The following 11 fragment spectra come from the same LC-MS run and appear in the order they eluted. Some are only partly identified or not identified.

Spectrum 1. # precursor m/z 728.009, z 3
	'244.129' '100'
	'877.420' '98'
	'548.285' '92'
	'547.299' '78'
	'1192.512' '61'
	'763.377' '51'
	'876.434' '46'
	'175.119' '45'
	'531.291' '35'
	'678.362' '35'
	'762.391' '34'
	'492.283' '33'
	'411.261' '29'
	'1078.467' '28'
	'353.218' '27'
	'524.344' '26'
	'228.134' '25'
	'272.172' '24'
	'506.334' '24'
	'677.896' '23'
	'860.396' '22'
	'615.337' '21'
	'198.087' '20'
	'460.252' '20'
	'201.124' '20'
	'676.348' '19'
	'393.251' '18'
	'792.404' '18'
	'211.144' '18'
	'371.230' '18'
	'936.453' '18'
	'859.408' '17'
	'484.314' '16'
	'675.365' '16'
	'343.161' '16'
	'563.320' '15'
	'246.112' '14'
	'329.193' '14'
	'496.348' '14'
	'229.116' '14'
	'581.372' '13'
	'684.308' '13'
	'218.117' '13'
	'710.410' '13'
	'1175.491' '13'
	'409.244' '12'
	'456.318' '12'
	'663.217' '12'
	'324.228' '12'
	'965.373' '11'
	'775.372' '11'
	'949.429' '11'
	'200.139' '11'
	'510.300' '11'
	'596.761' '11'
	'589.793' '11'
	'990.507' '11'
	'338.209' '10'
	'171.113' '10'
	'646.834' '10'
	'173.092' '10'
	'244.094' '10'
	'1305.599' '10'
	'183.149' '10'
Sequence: GGLDFTKDDENINSQPFQ(+0.98)R (45%) or GGLDFTKDDENINSQ(+0.98)PFQR (40%) or GGLDFTKDDENIN(+0.98)SQPFQR (10%)
The peaks do not settle the modification site.
Peak labels, taking the likeliest candidate: 877.420 (y7+), 548.285 (y4+), 1192.512 (b11+), 763.377 (y6+), 175.119 (y1+), 1078.467 (b10+), 228.134 (b3+), 860.396 (y7-NH3+), 676.348 (y5+), 859.408 (y7-H2O+), 343.161 (b4+), 1175.491 (b11-NH3+), 949.429 (b9+), 200.139 (a3+), 596.761 (b11++), 990.507 (y8+), 1305.599 (b12+)

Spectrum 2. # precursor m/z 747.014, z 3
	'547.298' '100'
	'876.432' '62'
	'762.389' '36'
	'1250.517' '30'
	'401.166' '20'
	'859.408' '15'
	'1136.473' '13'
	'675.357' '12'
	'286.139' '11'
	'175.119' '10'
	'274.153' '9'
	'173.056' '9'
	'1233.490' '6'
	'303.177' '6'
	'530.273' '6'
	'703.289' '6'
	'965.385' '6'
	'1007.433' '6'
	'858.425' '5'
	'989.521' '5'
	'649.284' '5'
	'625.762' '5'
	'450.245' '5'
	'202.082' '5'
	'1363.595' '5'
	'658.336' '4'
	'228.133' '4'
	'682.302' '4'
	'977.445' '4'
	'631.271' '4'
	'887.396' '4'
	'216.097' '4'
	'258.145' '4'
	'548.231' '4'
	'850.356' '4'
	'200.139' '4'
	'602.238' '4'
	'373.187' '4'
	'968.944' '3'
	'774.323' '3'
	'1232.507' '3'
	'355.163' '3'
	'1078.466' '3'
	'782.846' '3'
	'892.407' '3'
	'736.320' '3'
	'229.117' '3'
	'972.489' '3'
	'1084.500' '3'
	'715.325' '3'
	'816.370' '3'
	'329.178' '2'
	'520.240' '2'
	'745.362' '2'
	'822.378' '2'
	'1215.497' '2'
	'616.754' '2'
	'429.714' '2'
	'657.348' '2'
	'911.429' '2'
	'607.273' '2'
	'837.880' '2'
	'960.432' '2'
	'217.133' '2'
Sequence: no confident match

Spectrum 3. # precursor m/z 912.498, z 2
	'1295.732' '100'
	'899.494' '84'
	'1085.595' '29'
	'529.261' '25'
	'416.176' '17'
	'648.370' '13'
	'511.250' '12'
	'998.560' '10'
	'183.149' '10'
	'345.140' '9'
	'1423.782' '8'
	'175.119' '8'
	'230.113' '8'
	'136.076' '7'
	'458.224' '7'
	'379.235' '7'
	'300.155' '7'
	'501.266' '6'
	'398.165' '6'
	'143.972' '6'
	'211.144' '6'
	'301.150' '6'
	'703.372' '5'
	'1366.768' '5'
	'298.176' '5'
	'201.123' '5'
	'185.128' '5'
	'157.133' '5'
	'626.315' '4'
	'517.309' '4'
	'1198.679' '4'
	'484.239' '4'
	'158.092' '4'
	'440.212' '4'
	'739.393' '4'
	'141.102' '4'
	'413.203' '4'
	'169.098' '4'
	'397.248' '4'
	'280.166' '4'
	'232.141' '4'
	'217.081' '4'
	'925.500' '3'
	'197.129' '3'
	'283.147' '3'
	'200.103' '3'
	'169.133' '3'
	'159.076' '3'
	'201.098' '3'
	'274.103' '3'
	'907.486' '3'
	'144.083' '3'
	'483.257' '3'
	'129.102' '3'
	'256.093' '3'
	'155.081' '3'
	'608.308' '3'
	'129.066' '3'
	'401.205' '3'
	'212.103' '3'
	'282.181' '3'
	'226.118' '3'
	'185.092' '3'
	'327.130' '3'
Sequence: ALDTGAPISVPVGEATLGR (99%)
Peak labels: 1295.732 (y13+), 899.494 (y9+), 1085.595 (y11+), 529.261 (b6+), 648.370 (y13++), 511.250 (b6-H2O+), 998.560 (y10+), 183.149 (int. PI-CO), 345.140 (int. DTGA), 1423.782 (y15+), 175.119 (y1+), 230.113 (int. TGA), 458.224 (b5+), 300.155 (b3+), 501.266 (a6+), 211.144 (int. PI), 703.372 (y7+), 1366.768 (y14+), 298.176 (int. PIS), 201.123 (int. IS), 185.128 (b2+), 157.133 (a2+), 626.315 (b7+), 517.309 (y5+), 1198.679 (y12+), 158.092 (y1-NH3+), 440.212 (b5-H2O+), 739.393 (b8+), 141.102 (int. AP-CO), 169.098 (int. AP), 397.248 (int. PISV), 280.166 (int. PIS-H2O), 232.141 (y2+), 217.081 (int. DT), 925.500 (b10+), 197.129 (int. VP), 169.133 (int. VP-CO), 159.076 (int. TG), 274.103 (int. DTG), 907.486 (b10-H2O+), 256.093 (int. DTG-H2O), 608.308 (b7-H2O+), 129.066 (int. GA), 401.205 (b4+), 212.103 (int. TGA-H2O), 282.181 (int. API), 226.118 (int. GAP)

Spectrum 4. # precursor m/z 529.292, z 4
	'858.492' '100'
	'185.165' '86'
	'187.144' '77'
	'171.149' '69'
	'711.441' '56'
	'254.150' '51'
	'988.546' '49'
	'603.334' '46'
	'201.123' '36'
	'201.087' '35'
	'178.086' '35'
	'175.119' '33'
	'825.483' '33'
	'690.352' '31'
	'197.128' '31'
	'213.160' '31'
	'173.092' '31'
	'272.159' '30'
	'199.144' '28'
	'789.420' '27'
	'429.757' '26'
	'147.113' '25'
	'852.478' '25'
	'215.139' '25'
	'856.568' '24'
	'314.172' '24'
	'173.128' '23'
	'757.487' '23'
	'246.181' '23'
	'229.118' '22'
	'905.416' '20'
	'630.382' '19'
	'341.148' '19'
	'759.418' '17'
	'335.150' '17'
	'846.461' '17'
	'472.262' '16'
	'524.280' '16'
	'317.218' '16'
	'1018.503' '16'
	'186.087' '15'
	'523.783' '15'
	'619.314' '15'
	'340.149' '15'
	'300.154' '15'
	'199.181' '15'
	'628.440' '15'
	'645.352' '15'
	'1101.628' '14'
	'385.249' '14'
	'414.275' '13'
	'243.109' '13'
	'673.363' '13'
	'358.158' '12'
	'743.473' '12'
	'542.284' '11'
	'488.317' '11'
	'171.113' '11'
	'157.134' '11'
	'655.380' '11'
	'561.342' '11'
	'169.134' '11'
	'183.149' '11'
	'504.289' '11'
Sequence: (+57.02)-TIDALMKLDLPSGVDIEVK (20%) or TIDALM(+57.02)KLDLPSGVDIEVK (5%) or TIDALMK(+57.02)LDLPSGVDIEVK (5%) or something else (70%)
The peaks do not settle the modification site.
Peak labels, taking the likeliest candidate: 254.150 (b2-H2O+), 603.334 (y5+), 272.159 (b2+), 147.113 (y1+), 246.181 (y2+), 759.418 (y7+), 846.461 (y8+), 472.262 (b8++), 488.317 (y4+)

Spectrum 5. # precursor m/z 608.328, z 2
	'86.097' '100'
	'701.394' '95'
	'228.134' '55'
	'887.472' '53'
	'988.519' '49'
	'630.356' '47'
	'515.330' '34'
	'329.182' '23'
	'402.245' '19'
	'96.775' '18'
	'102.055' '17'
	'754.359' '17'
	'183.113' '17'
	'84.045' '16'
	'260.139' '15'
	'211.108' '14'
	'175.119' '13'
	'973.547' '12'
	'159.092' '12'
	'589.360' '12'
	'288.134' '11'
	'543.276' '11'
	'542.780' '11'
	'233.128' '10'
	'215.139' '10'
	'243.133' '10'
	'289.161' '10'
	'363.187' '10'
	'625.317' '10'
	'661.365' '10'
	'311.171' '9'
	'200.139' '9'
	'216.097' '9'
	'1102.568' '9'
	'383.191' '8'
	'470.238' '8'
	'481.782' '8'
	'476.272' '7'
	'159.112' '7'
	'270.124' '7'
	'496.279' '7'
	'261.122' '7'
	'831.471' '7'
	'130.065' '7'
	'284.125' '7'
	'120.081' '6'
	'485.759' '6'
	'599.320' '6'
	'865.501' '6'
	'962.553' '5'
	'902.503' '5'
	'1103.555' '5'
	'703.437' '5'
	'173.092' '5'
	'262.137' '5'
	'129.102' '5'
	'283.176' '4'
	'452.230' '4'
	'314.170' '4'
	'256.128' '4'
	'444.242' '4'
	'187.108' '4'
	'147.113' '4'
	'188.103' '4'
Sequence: LNTWADILNR (60%) or INTWADIINR (35%)
Mass alone cannot separate the I and L versions.
Peak labels, taking the likeliest candidate: 86.097 (immonium L/I), 701.394 (y6+), 228.134 (b2+), 887.472 (y7+), 988.519 (y8+), 630.356 (y5+), 515.330 (y4+), 329.182 (b3+), 402.245 (y3+), 260.139 (int. TW-CO), 211.108 (b2-NH3+), 175.119 (y1+), 159.092 (immonium W), 288.134 (int. TW), 543.276 (y9-NH3++), 542.780 (y9-H2O++), 289.161 (y2+), 311.171 (b3-H2O+), 200.139 (a2+), 216.097 (int. NT), 1102.568 (y9+), 270.124 (int. TW-H2O), 485.759 (y8-H2O++), 599.320 (prec-H2O++), 1103.555 (y9+ 13C), 444.242 (y7++), 188.103 (int. NT-CO)

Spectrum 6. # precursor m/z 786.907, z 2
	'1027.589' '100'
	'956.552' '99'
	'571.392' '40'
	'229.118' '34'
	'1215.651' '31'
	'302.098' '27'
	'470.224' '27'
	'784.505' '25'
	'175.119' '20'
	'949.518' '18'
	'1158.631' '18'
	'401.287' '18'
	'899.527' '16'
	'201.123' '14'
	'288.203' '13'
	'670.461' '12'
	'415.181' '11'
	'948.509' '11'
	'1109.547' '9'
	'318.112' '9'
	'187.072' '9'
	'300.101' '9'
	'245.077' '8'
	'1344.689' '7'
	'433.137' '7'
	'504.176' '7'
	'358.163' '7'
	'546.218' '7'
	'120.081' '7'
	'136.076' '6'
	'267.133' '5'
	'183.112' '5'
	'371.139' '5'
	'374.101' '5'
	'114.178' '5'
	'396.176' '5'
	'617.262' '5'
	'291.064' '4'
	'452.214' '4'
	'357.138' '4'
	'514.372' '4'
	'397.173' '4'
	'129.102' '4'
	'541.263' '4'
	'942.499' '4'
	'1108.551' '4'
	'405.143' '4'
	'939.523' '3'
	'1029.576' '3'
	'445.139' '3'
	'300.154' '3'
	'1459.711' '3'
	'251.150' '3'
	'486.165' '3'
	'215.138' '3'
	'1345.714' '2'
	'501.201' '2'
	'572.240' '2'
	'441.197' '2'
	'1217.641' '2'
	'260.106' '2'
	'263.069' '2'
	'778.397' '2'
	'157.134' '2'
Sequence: LDEGMAGDNVGLLLR (99%)
Peak labels: 1027.589 (y10+), 956.552 (y9+), 571.392 (y5+), 229.118 (b2+), 1215.651 (y12+), 302.098 (int. DEG), 784.505 (y7+), 175.119 (y1+), 1158.631 (y11+), 401.287 (y3+), 899.527 (y8+), 201.123 (a2+), 288.203 (y2+), 670.461 (y6+), 415.181 (b4+), 318.112 (int. EGM), 187.072 (int. EG), 300.101 (int. EGM-H2O), 245.077 (int. DE), 1344.689 (y13+), 433.137 (int. DEGM), 358.163 (b3+), 546.218 (b5+), 617.262 (b6+), 514.372 (y4+), 397.173 (b4-H2O+), 939.523 (y9-NH3+), 1459.711 (y14+), 1345.714 (y13+ 13C), 260.106 (int. GMA), 778.397 (prec-NH3++)

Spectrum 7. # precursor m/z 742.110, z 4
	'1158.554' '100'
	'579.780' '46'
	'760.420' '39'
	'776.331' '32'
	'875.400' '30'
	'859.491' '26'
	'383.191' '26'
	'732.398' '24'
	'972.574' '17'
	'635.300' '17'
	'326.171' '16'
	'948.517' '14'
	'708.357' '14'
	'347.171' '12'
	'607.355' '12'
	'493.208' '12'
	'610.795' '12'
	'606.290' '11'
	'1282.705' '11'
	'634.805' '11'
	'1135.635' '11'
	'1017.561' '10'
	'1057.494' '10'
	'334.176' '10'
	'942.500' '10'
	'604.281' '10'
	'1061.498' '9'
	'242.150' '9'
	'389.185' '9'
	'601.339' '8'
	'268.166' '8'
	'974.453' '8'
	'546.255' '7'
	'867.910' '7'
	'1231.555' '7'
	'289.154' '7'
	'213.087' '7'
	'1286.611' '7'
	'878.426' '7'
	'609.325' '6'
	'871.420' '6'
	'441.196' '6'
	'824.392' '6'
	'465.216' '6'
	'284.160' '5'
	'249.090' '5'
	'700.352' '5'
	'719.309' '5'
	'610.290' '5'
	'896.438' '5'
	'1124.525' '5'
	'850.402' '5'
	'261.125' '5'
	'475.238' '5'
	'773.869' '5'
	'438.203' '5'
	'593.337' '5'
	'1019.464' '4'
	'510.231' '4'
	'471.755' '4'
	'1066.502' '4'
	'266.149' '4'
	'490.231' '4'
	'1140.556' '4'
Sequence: GIYPAVDPLDSTSTM(+15.99)LQPSVVGDEHYR at M+2 (99%)
Peak labels: 1158.554 (y10+), 579.780 (y10++), 776.331 (y6+), 875.400 (y7+), 383.191 (int. PAVD), 635.300 (y11-NH3++), 326.171 (int. DPL), 634.805 (y11-H2O++), 334.176 (b3+), 604.281 (y4+), 1061.498 (y9+), 242.150 (int. LQ), 389.185 (int. M(+15.99)LQ), 601.339 (b6+), 268.166 (int. PAV), 867.910 (y15++), 213.087 (int. DP), 1286.611 (y11+), 441.196 (int. DPLD), 824.392 (y14++), 284.160 (int. PSV), 249.090 (int. TM(+15.99)), 700.352 (y12++), 719.309 (y5+), 1124.525 (y20++), 261.125 (int. YP), 475.238 (y3+), 773.869 (y13++), 438.203 (y7++), 593.337 (int. PAVDPL), 1019.464 (y18++), 266.149 (int. PSV-H2O), 490.231 (int. TM(+15.99)LQ)

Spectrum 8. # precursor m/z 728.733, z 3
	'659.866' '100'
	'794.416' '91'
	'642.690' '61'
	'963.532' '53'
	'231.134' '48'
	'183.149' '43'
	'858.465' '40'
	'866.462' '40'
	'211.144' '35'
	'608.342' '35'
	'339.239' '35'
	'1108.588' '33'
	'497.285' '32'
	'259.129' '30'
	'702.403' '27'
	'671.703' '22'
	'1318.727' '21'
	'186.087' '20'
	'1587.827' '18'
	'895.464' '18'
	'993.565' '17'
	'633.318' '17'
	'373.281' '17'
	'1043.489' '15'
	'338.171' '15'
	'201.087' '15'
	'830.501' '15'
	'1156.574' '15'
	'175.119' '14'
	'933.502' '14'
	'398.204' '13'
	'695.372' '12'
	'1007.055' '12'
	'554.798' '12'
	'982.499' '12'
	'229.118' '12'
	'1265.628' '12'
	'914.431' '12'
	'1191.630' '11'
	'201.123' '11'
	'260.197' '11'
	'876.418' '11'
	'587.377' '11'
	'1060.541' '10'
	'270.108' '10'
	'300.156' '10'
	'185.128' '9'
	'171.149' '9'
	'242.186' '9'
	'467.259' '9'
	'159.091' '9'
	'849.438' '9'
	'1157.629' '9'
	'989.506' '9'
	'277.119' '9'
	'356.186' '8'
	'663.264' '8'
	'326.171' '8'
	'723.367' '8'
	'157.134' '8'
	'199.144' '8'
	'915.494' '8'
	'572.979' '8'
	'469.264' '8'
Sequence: unassigned

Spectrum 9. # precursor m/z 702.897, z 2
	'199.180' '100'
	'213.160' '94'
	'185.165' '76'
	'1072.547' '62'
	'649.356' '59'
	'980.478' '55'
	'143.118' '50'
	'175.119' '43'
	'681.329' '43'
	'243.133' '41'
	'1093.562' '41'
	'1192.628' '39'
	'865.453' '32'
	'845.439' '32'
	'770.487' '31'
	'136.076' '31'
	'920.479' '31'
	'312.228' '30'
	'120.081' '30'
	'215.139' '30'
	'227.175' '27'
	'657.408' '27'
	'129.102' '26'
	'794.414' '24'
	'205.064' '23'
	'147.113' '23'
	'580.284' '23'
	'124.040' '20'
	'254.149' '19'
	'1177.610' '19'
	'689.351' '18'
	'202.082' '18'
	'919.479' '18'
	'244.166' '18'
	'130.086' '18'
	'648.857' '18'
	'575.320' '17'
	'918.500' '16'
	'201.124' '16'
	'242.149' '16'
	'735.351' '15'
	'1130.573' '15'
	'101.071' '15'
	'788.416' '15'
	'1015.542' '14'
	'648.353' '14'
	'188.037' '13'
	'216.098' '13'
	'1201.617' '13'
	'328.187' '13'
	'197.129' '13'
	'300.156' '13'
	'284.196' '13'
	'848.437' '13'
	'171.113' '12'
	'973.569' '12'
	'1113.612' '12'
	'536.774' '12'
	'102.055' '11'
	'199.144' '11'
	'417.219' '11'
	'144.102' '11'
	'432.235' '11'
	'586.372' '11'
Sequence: IVVLDALTYAGNR (99%)
Peak labels: 213.160 (b2+), 185.165 (a2+), 980.478 (y9+), 175.119 (y1+), 681.329 (y6+), 1093.562 (y10+), 1192.628 (y11+), 865.453 (y8+), 136.076 (immonium Y), 312.228 (b3+), 794.414 (y7+), 580.284 (y5+), 328.187 (int. VLD), 300.156 (int. LDA), 417.219 (y4+)

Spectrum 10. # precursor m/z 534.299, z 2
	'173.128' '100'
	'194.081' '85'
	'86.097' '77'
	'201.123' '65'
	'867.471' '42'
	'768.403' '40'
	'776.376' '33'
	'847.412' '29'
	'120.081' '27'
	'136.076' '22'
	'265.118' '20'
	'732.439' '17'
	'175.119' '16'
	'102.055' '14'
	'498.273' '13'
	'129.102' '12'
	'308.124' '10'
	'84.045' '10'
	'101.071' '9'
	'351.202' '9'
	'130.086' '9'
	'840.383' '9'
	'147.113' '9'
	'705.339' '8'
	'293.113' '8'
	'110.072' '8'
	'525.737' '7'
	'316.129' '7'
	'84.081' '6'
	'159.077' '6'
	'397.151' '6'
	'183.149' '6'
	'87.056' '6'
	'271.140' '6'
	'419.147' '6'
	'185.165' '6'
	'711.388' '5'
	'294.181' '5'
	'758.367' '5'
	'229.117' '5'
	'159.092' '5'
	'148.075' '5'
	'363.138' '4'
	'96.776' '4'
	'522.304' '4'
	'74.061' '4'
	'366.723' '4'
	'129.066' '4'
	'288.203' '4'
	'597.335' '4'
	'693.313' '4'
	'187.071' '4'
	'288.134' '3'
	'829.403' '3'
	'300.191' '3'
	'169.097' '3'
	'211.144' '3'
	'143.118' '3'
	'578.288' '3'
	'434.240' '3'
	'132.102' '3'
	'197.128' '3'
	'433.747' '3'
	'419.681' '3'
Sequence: SLVGNVFGFK (65%) or SIVGNVFGFK (35%)
Mass alone cannot separate the I and L versions.
Peak labels, taking the likeliest candidate: 173.128 (a2+), 86.097 (immonium L/I), 201.123 (b2+), 867.471 (y8+), 768.403 (y7+), 120.081 (immonium F), 498.273 (y4+), 129.102 (y1-H2O+), 351.202 (y3+), 130.086 (y1-NH3+), 147.113 (y1+), 84.081 (immonium K-NH3), 87.056 (immonium N), 271.140 (int. VGN), 711.388 (y6+), 294.181 (y2+), 597.335 (y5+), 300.191 (b3+), 434.240 (y8++)

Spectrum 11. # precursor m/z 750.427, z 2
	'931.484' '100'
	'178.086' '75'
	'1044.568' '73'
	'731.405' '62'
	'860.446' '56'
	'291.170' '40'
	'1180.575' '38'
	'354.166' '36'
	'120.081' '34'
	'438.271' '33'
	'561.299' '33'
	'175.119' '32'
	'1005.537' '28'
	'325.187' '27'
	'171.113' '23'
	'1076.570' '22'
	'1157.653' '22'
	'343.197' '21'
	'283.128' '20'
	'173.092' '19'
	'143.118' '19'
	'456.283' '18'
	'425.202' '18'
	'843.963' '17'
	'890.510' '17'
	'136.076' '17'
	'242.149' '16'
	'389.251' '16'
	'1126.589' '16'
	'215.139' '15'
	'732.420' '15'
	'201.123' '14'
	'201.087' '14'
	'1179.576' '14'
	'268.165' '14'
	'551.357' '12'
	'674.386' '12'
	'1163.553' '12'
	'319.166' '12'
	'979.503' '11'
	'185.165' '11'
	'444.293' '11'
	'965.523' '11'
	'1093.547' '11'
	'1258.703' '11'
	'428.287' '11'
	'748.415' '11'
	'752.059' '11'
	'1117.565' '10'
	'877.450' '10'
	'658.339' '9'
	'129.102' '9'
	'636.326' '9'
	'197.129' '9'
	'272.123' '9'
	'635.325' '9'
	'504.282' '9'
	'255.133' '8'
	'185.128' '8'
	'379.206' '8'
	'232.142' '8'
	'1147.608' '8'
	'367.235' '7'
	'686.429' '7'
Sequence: GIATLLAEGLGDTIR (99%)
Peak labels: 931.484 (y9+), 1044.568 (y10+), 731.405 (y7+), 860.446 (y8+), 438.271 (b5-H2O+), 561.299 (y5+), 175.119 (y1+), 325.187 (b4-H2O+), 171.113 (b2+), 1157.653 (y11+), 343.197 (b4+), 173.092 (int. AT), 143.118 (a2+), 456.283 (b5+), 242.149 (b3+), 389.251 (y3+), 215.139 (int. TL), 732.420 (y7+ 13C), 201.087 (int. AE), 551.357 (b6-H2O+), 674.386 (y6+), 1258.703 (y12+), 428.287 (a5+), 197.129 (int. TL-H2O), 504.282 (y4+), 185.128 (int. IA)

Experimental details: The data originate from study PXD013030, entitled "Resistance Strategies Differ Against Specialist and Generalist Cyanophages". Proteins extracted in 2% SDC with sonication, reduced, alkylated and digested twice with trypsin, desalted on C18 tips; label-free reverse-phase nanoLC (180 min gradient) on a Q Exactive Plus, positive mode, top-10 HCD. The digesting enzyme was trypsin. MS2 fragmentation method: HCD.